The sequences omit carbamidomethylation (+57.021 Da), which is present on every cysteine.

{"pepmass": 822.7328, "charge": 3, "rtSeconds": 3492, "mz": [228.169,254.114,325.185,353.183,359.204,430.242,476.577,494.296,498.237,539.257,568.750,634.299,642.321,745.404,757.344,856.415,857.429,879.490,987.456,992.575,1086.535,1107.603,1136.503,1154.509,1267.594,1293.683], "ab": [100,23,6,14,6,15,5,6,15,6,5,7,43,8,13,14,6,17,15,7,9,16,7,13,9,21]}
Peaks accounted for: y3 +PSR at 359.204, y4 +A at 430.242, y6 +PD at 642.321, y7 +D at 757.344, y8 +V at 856.415, y9 +M at 987.456, y10 +V at 1086.535, b10 at 1154.509, b11 +I at 1267.594, b10-H2O at 1136.503
Likeliest peptide: FPWAMEGATYILVMVDPDAPSR [highly likely, 90%]
Monoisotopic mass: 2465.1759 Da
Share of listed intensity explained: 36%
Backbone bonds with an ion: 9 of 21
From protein: Phosphatidylethanolamine binding protein 4 (PEBP4, A0A9L0T910)
Protein positions: 190-211
Species: Equus caballus
Observed mass: 2465.177 Da
Order not fixed by the main ion series: F1-Y10, P17-D18, P20-R22

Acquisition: Sample: Equus caballus. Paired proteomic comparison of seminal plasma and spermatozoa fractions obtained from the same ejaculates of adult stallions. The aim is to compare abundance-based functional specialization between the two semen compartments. Sample conditions: material: seminal plasma. Proteins were subjected to digestion with trypsin. These are HCD spectra acquired on Q Exactive HF.